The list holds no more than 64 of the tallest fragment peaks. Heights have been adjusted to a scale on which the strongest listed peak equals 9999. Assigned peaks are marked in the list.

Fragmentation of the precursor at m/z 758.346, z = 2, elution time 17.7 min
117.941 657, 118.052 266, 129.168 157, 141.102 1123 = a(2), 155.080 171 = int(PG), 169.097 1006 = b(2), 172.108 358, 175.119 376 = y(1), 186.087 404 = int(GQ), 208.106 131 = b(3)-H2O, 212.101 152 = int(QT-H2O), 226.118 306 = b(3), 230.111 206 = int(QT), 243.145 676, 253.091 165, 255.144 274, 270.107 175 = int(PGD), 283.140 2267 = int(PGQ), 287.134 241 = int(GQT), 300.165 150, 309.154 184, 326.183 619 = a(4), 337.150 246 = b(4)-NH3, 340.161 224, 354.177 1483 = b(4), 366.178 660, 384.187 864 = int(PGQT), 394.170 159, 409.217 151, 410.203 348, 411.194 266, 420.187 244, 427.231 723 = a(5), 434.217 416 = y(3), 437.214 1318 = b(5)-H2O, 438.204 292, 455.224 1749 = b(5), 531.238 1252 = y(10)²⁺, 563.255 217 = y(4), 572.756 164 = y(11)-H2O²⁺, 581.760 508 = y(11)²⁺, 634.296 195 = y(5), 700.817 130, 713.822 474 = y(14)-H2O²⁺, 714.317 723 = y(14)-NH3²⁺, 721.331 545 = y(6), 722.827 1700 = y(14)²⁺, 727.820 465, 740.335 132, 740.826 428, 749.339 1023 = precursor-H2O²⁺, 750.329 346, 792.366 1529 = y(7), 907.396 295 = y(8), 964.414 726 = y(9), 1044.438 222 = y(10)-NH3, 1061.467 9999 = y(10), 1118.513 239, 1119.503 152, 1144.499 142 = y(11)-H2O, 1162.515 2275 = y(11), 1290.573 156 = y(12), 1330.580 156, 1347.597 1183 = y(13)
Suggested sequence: APGQTPGDASAEQMR (prob. 0.99)
Intensity explained: 84%
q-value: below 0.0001
Organism: Paracoccus denitrificans
Precursor neutral mass: 1514.677 Da
Order taken from the database: Q13-M14

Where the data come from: The sample was obtained from Paracoccus denitrificans SD1. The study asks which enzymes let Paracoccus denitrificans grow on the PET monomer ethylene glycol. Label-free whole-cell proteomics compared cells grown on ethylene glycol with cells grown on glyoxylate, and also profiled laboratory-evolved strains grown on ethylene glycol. The sample: material: cells. Protein digestion was performed with trypsin. These are HCD spectra acquired on Orbitrap Exploris 480.